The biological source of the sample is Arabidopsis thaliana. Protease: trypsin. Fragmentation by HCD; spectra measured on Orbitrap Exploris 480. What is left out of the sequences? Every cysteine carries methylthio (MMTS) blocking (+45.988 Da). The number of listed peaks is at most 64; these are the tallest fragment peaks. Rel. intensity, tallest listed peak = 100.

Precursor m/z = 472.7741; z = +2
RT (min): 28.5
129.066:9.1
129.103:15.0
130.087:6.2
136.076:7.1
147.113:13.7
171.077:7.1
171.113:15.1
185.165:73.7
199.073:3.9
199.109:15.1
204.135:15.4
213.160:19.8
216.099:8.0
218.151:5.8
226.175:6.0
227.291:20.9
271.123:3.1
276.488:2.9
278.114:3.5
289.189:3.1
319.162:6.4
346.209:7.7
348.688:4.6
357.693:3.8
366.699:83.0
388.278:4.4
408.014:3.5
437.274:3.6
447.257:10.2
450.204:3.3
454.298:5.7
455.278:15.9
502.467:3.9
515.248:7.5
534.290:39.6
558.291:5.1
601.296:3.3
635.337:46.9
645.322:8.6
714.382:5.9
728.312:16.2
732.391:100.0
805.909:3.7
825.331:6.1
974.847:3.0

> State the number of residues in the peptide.
The peptide has 10 residues.

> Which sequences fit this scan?
IVPTSTGAAK
Certainty: 0.99

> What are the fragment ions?
y1 (147.11); y2 (218.15); y3 (289.19); y4 (346.21); y5 (447.26); y6 (534.29); y7 (635.34); y8 (732.39); y8(2+) (366.70); b2 (213.16); y1-H2O (129.10); y1-NH3 (130.09); y8-H2O (714.38); y8-H2O(2+) (357.69); a2 (185.17); internal GA (129.07); internal PT-CO (171.11); internal PT (199.11); internal PTSTGA (515.25)